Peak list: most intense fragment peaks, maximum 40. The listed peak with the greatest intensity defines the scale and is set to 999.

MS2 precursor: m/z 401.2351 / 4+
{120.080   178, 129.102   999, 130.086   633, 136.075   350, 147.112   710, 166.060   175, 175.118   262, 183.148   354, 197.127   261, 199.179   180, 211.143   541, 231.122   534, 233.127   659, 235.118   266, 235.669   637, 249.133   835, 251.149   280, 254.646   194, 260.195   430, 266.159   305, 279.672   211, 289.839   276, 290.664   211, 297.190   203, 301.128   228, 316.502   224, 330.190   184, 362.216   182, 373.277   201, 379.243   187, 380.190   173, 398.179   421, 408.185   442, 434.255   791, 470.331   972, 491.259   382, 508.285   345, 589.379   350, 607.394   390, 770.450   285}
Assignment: KHLEINPYHPLIK
Conf.: 99%
Mods: none
Precursor error: +1.5 ppm
Intensity explained: 74%
Bond coverage: 10 of 12
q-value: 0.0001
Observed mass: 1600.911 Da
Residues whose order the peaks leave open: K1-H2, I5-N6
Peaks accounted for: 147.112: y1, 260.195: y2, 373.277: y3, 470.331: y4, 235.669: y4++, 607.394: y5, 770.450: y6, 434.255: y7++, 289.839: y7+++, 266.159: b2, 379.243: b3, 508.285: b4, 254.646: b4++, 129.102: y1-H2O, 130.086: y1-NH3, 249.133: b2-NH3, 362.216: b3-NH3, 491.259: b4-NH3, 183.148: PL-CO internal, 211.143: PL internal, 235.118: HP internal, 251.149: HL internal, 301.128: YH internal, 380.190: HLE internal, 398.179: PYH internal, 136.075: Y immonium

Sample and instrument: Sample: Trichoplax sp. H2. Sample details: material: whole animals. The digesting enzyme was trypsin. Acquisition details: instrument Q Exactive, fragmentation HCD.